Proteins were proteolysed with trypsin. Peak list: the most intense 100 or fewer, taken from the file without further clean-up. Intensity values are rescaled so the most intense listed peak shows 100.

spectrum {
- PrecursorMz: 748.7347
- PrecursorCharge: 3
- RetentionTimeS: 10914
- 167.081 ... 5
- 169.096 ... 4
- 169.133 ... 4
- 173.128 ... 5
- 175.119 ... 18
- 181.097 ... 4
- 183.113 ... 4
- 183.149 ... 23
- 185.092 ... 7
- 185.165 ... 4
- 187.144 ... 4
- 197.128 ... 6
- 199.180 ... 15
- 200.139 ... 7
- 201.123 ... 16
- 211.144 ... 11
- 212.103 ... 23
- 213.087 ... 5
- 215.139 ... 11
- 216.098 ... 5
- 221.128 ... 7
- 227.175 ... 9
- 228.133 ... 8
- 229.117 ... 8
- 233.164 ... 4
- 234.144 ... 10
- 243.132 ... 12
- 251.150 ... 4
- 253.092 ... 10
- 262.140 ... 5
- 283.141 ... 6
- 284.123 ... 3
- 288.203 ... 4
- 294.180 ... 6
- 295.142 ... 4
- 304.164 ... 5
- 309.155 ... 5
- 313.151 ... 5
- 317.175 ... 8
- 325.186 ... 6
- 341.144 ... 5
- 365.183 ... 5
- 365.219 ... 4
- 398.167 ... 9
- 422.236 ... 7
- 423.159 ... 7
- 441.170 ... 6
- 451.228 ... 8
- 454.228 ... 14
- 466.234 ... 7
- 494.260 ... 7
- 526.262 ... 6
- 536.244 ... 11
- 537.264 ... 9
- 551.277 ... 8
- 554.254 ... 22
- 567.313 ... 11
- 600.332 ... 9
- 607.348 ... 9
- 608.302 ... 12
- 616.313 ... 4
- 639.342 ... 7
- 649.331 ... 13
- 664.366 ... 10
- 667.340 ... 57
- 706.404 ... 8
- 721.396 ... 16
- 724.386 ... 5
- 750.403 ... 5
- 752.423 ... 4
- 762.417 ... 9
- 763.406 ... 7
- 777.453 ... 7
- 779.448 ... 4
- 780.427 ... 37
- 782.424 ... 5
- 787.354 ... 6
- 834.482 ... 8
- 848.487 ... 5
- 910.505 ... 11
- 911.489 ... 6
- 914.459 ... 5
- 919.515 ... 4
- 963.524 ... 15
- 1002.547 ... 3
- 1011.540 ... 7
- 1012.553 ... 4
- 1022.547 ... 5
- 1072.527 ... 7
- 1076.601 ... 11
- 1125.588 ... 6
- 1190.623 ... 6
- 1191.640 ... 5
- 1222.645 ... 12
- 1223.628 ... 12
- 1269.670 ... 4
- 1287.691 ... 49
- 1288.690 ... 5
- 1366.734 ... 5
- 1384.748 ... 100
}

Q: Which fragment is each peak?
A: {"294.18": "y2", "365.22": "y3", "183.11": "y3^2", "494.26": "y4", "607.35": "y5", "706.40": "y6", "910.51": "y8", "1011.54": "y9", "1125.59": "y10", "1222.65": "y11", "253.09": "b2", "441.17": "b4", "554.25": "b5", "667.34": "b6", "780.43": "b7", "1022.55": "b9", "724.39": "y13-NH3^2", "423.16": "b4-H2O", "536.24": "b5-H2O", "649.33": "b6-H2O", "762.42": "b7-H2O", "526.26": "a5", "639.34": "a6", "752.42": "a7", "304.16": "internal-GFV", "313.15": "internal-PNT", "341.14": "internal-EPN", "454.23": "internal-IEPN"}

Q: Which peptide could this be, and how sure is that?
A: HDSTILLIEPNTGFVLEAFK
Probability correct: 0.99

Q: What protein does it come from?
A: CD36-like class B scavenger receptor (Q304T1), residues 375 to 394 (not unique: other genes encoding it, 1).

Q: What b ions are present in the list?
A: b2, b4, b5, b6, b7 and b9.

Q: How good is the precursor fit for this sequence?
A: Theoretical m/z 748.7352; mass error -0.7 ppm.